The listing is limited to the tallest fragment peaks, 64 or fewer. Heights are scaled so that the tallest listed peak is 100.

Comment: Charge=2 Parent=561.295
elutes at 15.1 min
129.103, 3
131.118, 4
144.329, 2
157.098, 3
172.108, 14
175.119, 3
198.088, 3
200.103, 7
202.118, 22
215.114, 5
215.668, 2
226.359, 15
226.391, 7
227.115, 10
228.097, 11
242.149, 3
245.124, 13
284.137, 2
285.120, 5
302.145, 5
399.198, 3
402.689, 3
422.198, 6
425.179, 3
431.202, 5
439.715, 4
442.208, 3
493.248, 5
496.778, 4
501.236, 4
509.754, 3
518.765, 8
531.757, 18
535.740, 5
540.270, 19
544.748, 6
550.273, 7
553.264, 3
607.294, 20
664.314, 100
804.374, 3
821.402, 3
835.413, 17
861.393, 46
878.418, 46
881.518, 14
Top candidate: SRGRGGGGGGFR via the M+1 peak
Reliability: 80%
Runners-up: none found
Neutral mass: 1120.575 Da (M+1 peak)
Assigned peaks:
mz,ion
175.119,y1+
227.115,b2-NH3+
284.137,b3-NH3+
493.248,y5+
550.273,y6+
607.294,y7+
664.314,y8+

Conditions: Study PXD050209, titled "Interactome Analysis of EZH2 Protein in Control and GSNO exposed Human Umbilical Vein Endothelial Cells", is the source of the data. Species of origin: Homo sapiens. Sample conditions: strain: HUVEC; material: endothelial cell lysate; extract: EZH2 immunoprecipitate. Digestion protease: trypsin. Peptides were fragmented with HCD and the spectra were recorded on Orbitrap Exploris 240.